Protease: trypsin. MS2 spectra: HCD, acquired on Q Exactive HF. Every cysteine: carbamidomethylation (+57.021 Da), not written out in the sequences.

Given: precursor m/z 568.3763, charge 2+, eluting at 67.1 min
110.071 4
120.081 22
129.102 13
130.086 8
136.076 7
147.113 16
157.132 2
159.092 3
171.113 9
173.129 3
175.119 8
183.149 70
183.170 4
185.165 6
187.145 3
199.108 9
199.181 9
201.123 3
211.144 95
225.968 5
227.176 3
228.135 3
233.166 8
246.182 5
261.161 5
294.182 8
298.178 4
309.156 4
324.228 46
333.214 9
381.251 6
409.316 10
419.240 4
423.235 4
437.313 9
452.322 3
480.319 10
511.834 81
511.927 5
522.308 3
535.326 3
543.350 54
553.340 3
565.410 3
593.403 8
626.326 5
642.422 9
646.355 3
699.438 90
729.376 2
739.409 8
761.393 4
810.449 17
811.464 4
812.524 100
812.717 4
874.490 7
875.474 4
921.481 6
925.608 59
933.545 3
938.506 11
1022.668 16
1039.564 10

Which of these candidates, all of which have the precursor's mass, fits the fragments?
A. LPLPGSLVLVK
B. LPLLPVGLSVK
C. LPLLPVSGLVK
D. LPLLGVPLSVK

Selected: D, LPLLGVPLSVK.

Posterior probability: 99%
Labelled peaks:
147.11 y1
246.18 y2
333.21 y3
543.35 y5
642.42 y6
699.44 y7
812.52 y8
925.61 y9
1022.67 y10
511.83 y10 2+
211.14 b2
324.23 b3
437.31 b4
593.40 b6
129.10 y1-H2O
130.09 y1-NH3
183.15 a2
409.32 a4
565.41 a6
171.11 internal LG
173.13 internal LS-CO
199.18 internal LL-CO
201.12 internal LS
227.18 internal LL
298.18 internal PLS
381.25 internal PLLG
480.32 internal PLLGV